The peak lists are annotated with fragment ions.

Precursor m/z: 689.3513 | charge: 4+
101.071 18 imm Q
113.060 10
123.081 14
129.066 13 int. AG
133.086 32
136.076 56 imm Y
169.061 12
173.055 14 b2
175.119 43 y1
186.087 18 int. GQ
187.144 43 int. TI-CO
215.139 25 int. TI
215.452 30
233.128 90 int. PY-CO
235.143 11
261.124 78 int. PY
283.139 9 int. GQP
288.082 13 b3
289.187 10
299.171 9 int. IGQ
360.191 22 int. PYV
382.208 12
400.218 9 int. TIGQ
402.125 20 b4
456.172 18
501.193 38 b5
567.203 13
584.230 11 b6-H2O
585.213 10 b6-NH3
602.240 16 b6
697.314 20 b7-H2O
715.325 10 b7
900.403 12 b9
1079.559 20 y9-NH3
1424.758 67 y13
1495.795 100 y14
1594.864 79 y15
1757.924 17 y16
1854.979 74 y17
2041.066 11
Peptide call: DGDNVTIGQPYVAGATVEGEILSHRR
Estimated probability: 90%
PTMs: none
Precursor error: +1.0 ppm
Matched intensity: 85%
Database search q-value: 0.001
Protein: Large ribosomal subunit protein bL21 (rplU, P74266)

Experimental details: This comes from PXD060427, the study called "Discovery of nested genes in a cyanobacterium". Biological source: Synechocystis sp. PCC 6803. Sample details: strain: PCC 6803; material: cells; genotype: wild type with plasmid pVZ322S expressing Slr1079-3xFLAG; treatment: bait: Slr1079-3xFLAG; time: 24 h after rhamnose induction; medium: CD medium (high-density cultivation); extract: anti-FLAG co-immunoprecipitation eluate. Proteolytic enzyme: trypsin. Instrument of acquisition: Q Exactive HF. Peaks come from MaxQuant's processed lists, in which most multiply charged fragments are given as 1+.